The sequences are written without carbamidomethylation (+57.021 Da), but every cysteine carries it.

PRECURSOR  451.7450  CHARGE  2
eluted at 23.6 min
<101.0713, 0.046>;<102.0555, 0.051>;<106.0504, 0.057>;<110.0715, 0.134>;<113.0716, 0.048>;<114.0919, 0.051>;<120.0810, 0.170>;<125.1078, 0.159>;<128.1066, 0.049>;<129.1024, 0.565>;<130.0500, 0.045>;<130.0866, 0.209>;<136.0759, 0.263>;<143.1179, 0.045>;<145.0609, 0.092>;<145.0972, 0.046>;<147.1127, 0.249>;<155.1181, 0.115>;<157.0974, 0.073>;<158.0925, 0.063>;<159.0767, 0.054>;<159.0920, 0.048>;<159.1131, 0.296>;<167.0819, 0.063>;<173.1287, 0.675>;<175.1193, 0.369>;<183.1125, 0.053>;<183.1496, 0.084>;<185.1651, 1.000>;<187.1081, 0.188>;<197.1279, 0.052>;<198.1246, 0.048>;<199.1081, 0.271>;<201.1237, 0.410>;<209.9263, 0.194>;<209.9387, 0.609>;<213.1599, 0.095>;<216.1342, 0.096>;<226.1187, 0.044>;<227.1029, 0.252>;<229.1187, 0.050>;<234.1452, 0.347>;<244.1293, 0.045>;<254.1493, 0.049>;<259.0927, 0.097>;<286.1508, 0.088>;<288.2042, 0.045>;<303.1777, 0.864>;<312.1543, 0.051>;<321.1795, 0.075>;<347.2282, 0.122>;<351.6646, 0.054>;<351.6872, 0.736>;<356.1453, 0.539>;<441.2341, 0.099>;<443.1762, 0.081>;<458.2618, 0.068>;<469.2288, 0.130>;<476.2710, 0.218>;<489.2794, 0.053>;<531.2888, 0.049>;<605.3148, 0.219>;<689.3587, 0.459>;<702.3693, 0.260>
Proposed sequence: LSPEEISK, probability 99%
Modifications: none
Molecular formula: C39H67N9O15
Mass error: -0.2 ppm
Assignments: 102.0555 imm(E), 129.1024 y1-H2O, 130.0866 y1-NH3, 147.1127 y1, 173.1287 a2, 183.1125 b2-H2O, 201.1237 b2, 216.1342 y2-H2O, 234.1452 y2, 347.2282 y3, 351.6872 y6^2, 356.1453 PEE internal, 443.1762 SPEE internal, 458.2618 y4-H2O, 469.2288 PEEI internal, 476.2710 y4, 605.3148 y5, 702.3693 y6

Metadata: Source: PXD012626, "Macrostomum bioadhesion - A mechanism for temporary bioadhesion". In terms of species, the sample is from Macrostomum lignano. Sample details: strain: DV1. Proteins were cut into peptides with trypsin. For these measurements the instrument was Q Exactive and fragmentation was done by HCD.